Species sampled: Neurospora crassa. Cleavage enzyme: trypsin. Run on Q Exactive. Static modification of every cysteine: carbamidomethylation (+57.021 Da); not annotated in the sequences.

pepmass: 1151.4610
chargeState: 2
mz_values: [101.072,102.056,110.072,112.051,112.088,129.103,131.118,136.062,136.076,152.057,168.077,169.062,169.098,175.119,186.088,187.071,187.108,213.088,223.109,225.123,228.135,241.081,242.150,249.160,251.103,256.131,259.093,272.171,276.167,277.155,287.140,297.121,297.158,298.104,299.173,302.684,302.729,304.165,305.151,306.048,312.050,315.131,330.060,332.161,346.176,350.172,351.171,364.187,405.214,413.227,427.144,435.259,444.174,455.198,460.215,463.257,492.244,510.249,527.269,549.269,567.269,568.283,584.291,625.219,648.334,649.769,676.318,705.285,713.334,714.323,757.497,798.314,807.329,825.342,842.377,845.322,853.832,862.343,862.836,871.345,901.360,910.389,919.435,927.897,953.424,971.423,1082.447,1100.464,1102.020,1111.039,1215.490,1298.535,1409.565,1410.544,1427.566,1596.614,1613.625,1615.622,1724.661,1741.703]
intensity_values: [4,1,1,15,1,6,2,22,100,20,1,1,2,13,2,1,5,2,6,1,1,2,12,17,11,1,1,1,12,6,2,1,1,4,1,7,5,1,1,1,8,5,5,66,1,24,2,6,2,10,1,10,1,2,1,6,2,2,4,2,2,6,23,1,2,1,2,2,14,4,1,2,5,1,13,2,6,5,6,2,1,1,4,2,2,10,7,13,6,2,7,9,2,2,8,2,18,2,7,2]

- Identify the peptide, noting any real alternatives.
  VSYIQGEET[+79.9663]DEEEEGNHTR
Match confidence: secure, 99%

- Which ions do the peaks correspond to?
  immonium Y 136.076
b3-H2O 332.161
b3 350.172
y5 584.291
y14-H3PO4 1613.625
internal YI-CO 249.160
y6 713.334
y9 1100.464
y7 842.377
y1 175.119
internal IQ 242.150
y2 276.167
internal SY 251.103
y3 413.227
y8 971.423
a4 435.259
y11-H3PO4 1298.535
y12-H3PO4 1427.566
y9-H2O 1082.447
y10 1215.490
internal YI 277.155
b4 463.257
internal SYI 364.187
internal SY-CO 223.109
b2 187.108
internal QGE 315.131
immonium Q 101.072
y4 527.269
y5-NH3 567.269
internal QG 186.088
y15-H3PO4 1741.703
y16-H3PO4++ 927.897
y15-H3PO4++ 871.345
internal SYIQ 492.244
b6 648.334
internal YIQ 405.214
b2-H2O 169.098
internal EE-H2O 241.081
y11-H3PO4++ 649.769
immonium E 102.056
internal EE 259.093
internal QGE-H2O 297.121
internal SYI-H2O 346.176
internal IQG 299.173
immonium H 110.072
internal GE-H2O 169.062
immonium R-NH3 112.088
internal GE 187.071
internal QGEE 444.174

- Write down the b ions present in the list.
  b2, b3, b4 and b6.

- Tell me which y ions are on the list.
  y1, y2, y3, y4, y5, y6, y7, y8, y9 and y10.